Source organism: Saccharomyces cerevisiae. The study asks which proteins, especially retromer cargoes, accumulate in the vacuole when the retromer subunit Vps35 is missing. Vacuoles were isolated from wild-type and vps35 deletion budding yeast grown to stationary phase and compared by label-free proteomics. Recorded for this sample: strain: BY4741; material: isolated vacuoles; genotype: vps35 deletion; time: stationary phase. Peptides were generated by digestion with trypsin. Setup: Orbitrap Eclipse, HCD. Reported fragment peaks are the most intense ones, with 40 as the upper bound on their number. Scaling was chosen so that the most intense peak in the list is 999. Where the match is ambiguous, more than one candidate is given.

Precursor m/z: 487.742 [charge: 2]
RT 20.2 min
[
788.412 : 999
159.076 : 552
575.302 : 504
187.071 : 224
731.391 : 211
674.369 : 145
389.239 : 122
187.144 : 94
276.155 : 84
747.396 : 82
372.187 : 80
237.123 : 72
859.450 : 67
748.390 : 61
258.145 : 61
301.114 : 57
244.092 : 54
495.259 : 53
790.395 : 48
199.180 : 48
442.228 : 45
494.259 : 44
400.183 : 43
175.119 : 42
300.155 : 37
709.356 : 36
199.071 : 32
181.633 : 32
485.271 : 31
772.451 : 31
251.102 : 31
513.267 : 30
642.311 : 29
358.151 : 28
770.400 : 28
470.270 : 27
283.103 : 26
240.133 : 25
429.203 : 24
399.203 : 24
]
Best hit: N[+0.9840]AGGVGELEK
How sure: 99%
Modified residues: deamidation on N1 | Molecular formula: C40H67N11O17 | Calculated mass: 973.4716 Da | Share of listed intensity explained: 77% | Cleavages seen: 7 of 9 | Protein's organism: Saccharomyces cerevisiae | Residues the ladder does not order: G6-E7, E9-K10
Peak identities: 276.155: y2; 389.239: y3; 575.302: y5; 674.369: y6; 731.391: y7; 788.412: y8; 859.450: y9; 187.071: b2; 244.092: b3; 301.114: b4; 400.183: b5; 258.145: y2-H2O; 770.400: y8-H2O; 283.103: b4-H2O; 159.076: a2; 372.187: a5; 300.155: GEL internal